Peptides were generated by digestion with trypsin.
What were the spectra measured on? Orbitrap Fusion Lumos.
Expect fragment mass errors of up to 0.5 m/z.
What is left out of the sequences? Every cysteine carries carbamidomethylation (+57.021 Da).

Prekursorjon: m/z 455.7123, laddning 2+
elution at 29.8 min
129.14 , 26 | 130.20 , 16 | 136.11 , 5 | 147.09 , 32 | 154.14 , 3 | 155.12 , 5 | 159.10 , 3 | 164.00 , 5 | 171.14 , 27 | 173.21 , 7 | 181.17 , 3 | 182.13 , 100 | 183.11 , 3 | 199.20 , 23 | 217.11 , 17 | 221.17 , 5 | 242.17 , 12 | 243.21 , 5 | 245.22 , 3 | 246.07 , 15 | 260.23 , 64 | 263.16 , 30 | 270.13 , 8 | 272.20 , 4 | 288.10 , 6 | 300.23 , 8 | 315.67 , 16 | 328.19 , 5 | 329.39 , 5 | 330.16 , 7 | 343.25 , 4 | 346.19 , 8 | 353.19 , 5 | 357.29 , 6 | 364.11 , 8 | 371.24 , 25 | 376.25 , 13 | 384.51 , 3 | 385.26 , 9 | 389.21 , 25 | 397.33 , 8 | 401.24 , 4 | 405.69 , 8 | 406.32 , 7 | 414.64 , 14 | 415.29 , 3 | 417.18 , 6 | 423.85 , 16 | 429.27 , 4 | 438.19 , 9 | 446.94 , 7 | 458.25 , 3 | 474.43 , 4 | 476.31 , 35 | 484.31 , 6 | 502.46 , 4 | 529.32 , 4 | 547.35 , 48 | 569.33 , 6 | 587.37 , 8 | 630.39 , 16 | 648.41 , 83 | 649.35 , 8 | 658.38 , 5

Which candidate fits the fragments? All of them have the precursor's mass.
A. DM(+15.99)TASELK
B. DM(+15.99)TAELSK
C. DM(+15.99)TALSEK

Final answer: A, DM(+15.99)TASELK.

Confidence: high, 99%
Peak annotations:
  147.09 y1
  260.23 y2
  389.21 y3
  476.31 y4
  547.35 y5
  648.41 y6
  263.16 b2
  364.11 b3
  129.14 y1-H2O
  242.17 y2-H2O
  371.24 y3-H2O
  458.25 y4-H2O
  529.32 y5-H2O
  630.39 y6-H2O
  346.19 b3-H2O
  417.18 b4-H2O
  649.35 y6 13C